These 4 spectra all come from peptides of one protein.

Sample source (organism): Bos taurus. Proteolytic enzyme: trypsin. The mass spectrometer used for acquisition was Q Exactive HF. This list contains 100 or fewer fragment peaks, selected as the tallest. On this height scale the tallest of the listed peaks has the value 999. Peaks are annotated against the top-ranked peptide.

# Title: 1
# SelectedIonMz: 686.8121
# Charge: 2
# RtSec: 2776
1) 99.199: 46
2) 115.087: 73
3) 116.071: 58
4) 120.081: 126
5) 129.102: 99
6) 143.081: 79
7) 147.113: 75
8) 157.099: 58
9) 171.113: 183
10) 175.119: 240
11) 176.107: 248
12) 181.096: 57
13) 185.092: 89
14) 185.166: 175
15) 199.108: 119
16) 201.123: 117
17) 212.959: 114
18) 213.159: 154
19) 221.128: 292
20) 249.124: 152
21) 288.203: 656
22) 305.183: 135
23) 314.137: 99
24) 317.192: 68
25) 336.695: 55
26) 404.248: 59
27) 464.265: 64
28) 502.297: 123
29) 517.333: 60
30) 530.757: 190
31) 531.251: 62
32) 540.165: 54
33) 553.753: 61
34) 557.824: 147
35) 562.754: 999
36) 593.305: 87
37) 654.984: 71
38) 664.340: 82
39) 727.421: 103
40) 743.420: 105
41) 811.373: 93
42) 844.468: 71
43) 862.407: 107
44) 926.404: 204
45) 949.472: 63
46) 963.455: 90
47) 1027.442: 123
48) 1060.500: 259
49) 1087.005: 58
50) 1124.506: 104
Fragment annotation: {"y1": 175.119, "y3": 317.192, "y4": 464.265, "y5": 593.305, "y6": 664.340, "y7": 811.373, "y8": 926.404, "y9": 1027.442, "y10": 1124.506, "y10^2+": 562.754, "b2": 249.124, "y8-CH4SO": 862.407, "y9-CH4SO": 963.455, "y10-CH4SO": 1060.500, "y10-CH4SO^2+": 530.757, "y10-H2O^2+": 553.753, "a2": 221.128, "PTD internal": 314.137, "imm. F": 120.081}
Match: FTPTDM[Oxidation]AEFAAR - 0.99

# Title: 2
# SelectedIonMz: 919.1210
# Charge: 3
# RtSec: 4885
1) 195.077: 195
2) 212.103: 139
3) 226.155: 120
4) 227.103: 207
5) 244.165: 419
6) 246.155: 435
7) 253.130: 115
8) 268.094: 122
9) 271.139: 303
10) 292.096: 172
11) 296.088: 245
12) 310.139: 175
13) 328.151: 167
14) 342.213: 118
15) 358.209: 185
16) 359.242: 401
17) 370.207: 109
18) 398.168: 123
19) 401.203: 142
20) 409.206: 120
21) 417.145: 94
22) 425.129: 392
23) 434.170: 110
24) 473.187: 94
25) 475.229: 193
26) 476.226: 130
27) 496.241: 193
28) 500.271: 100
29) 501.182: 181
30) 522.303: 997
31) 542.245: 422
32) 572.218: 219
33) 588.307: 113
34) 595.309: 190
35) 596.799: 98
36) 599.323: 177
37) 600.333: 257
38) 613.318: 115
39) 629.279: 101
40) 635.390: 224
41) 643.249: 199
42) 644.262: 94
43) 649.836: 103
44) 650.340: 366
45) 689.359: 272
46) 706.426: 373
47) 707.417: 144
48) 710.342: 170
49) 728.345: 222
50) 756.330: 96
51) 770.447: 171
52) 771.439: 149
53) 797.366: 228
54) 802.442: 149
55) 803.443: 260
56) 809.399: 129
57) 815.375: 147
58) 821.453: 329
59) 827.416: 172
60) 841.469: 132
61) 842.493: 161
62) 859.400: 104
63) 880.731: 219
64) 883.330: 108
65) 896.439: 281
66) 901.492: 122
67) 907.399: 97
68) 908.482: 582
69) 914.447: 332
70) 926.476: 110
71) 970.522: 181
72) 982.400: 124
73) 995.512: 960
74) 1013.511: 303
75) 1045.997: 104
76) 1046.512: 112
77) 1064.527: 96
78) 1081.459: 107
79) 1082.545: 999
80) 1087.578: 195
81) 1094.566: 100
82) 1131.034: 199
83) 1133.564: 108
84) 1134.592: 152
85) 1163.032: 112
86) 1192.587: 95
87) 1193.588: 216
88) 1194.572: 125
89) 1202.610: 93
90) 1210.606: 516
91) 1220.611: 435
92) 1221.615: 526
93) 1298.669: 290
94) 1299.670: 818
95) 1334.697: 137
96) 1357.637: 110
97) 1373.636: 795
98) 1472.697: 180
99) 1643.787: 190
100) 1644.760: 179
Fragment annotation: {"y2": 246.155, "y3": 359.242, "y4": 522.303, "y5": 635.390, "y6": 706.426, "y7": 821.453, "y8": 908.482, "y9": 995.512, "y10": 1082.545, "y11": 1210.606, "y12": 1373.636, "y13": 1472.697, "y15": 1643.787, "b6": 613.318, "b7": 728.345, "b8": 815.375, "b9": 914.447, "b10": 1013.511, "y3-NH3": 342.213, "y7-H2O": 803.443, "y10-H2O": 1064.527, "y11-H2O": 1192.587, "y11-NH3": 1193.588, "y11-H2O^2+": 596.799, "b5-H2O": 496.241, "b6-H2O": 595.309, "b7-H2O": 710.342, "b8-H2O": 797.366, "b9-H2O": 896.439, "b11-H2O": 1094.566, "PE internal": 227.103, "VGN internal": 271.139, "M[Dioxidation]Q internal": 292.096, "PET-H2O internal": 310.139, "PET internal": 328.151, "VVGN internal": 370.207, "VDSV internal": 401.203, "GNVM[Dioxidation] internal": 434.170, "PETVD internal": 542.245, "PETVDS internal": 629.279}
Match: VSPETVDSVVVGNVM[Dioxidation]QSSSDAIYLAR - 0.90

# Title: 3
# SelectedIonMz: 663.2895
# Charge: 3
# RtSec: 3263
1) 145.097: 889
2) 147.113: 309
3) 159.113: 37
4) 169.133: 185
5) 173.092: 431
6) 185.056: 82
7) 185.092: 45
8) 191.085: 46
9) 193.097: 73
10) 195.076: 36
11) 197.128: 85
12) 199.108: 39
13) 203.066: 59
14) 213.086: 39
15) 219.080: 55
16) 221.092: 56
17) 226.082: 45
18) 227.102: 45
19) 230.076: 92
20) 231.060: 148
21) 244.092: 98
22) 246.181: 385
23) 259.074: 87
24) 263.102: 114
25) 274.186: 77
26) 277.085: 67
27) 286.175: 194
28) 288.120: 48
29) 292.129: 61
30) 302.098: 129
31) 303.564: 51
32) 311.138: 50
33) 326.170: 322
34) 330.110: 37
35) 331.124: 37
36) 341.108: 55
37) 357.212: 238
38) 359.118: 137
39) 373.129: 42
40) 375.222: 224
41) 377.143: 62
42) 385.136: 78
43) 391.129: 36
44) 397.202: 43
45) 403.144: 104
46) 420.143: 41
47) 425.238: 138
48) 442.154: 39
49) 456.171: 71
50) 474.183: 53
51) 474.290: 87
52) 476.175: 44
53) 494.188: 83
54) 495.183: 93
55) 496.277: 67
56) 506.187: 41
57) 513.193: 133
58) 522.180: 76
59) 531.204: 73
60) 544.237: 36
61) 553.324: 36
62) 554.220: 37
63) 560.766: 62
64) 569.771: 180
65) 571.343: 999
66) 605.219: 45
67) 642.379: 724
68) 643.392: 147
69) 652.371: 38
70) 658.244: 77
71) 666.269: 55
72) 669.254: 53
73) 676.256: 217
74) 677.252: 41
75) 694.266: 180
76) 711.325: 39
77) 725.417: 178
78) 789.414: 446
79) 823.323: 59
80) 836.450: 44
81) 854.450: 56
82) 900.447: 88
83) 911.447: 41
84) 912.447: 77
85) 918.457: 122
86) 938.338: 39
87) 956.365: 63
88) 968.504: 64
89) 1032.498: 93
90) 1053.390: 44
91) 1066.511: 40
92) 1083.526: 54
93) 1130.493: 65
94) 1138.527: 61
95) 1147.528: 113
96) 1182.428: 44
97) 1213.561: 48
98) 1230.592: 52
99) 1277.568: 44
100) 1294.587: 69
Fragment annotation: {"y1": 147.113, "y2": 246.181, "y3": 375.222, "y4": 474.290, "y5": 571.343, "y5^2+": 286.175, "y6": 642.379, "y7": 789.414, "y8": 918.457, "y9": 1032.498, "y10": 1147.528, "y11": 1294.587, "b2": 173.092, "b3": 288.120, "b4": 403.144, "b5": 474.183, "b6": 531.204, "b7": 694.266, "b9": 956.365, "y3-H2O": 357.212, "y7-CH4SO": 725.417, "y8-H2O": 900.447, "y9-CH4SO": 968.504, "y10-CH4SO": 1083.526, "y10-NH3": 1130.493, "y11-CH4SO": 1230.592, "y11-NH3": 1277.568, "b4-H2O": 385.136, "b5-H2O": 456.171, "b6-H2O": 513.193, "b7-H2O": 676.256, "b8-H2O": 823.323, "b11-NH3": 1182.428, "a2": 145.097, "a7": 666.269, "PV-CO internal": 169.133, "M[Oxidation]A-CO internal": 191.085, "GY-CO internal": 193.097, "PV internal": 197.128, "N[Deamidated]D-CO internal": 203.066, "M[Oxidation]A internal": 219.080, "GY internal": 221.092, "NE-H2O internal": 226.082, "DN internal": 230.076, "N[Deamidated]D internal": 231.060, "NE internal": 244.092, "EM[Oxidation]-H2O internal": 259.074, "FD internal": 263.102, "EM[Oxidation] internal": 277.085, "AGY internal": 292.129, "AN[Deamidated]D internal": 302.098, "YF internal": 311.138, "PVE internal": 326.170, "DNE-H2O internal": 341.108, "DNE internal": 359.118, "FDN internal": 377.143, "NEM[Oxidation] internal": 391.129, "PVEV internal": 425.238, "FDNE internal": 506.187}
Match: TAN[Deamidated]DAGYFDNEM[Oxidation]APVEVK - 0.99

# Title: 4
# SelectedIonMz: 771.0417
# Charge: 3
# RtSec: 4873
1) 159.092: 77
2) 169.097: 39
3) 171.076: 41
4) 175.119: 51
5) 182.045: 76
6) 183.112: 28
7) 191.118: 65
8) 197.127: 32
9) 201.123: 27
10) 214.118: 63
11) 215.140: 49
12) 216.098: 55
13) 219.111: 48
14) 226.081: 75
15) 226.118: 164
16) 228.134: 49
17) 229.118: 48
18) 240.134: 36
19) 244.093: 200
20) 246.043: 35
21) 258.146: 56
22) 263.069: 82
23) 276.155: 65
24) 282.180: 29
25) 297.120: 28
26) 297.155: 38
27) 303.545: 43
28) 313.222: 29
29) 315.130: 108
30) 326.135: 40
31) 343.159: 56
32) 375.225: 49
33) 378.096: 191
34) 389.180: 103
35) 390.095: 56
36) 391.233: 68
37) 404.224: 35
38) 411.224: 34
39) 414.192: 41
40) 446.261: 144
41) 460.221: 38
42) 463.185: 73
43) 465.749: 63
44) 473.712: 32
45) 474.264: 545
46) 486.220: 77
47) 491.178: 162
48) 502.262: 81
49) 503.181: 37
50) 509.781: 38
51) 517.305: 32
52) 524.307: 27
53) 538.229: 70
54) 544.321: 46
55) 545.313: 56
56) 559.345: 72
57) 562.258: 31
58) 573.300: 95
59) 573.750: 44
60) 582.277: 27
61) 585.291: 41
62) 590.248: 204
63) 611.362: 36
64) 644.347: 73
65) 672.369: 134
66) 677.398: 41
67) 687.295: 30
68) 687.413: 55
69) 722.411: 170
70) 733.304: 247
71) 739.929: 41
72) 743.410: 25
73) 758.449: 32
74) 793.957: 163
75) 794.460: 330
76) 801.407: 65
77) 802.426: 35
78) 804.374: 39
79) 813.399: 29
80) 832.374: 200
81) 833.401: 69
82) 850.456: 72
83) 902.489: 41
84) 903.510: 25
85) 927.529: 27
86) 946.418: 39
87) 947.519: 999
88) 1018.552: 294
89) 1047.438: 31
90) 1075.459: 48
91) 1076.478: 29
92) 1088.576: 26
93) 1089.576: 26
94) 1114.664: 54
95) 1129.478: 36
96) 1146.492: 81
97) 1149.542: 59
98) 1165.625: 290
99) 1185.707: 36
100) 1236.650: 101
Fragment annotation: {"y2": 276.155, "y3": 375.225, "y4": 446.261, "y5": 559.345, "y6": 722.411, "y8": 947.519, "y8^2+": 474.264, "y9": 1018.552, "y9^2+": 509.781, "y10": 1165.625, "y11": 1236.650, "b2": 263.069, "b3": 378.096, "b4": 491.178, "b5": 590.248, "b6": 733.304, "b7": 832.374, "b8": 946.418, "b9": 1075.459, "b10": 1146.492, "y2-H2O": 258.146, "y8-NH3^2+": 465.749, "b10-NH3": 1129.478, "a4": 463.185, "a7": 804.374, "AP internal": 169.097, "AF-CO internal": 191.118, "DL-CO internal": 201.123, "VN internal": 214.118, "NE-CO internal": 216.098, "AF internal": 219.111, "NE-H2O internal": 226.081, "PQ internal": 226.118, "DL internal": 229.118, "NE internal": 244.093, "NEA-H2O internal": 297.120, "APQ internal": 297.155, "NEA internal": 315.130, "VNE internal": 343.159, "PQY internal": 389.180, "APQY internal": 460.221, "E[Methyl]VNE internal": 486.220, "PQYL internal": 502.262, "PQYLA internal": 573.300, "PQYLAV internal": 672.369}
Match: DM[Oxidation]DLVE[Methyl]VNEAFAPQYLAVEK - 0.90

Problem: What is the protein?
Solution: 3-ketoacyl-CoA thiolase, mitochondrial (ACAA2, Q3T0R7).

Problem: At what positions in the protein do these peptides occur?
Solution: FTPTDMAEFAAR (27-38), VSPETVDSVVVGNVMQSSSDAIYLAR (46-71), TANDAGYFDNEMAPVEVK (192-209), DMDLVEVNEAFAPQYLAVEK (313-332).

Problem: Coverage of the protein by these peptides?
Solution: The peptides cover 76 of the 397 residues, i.e. 19%.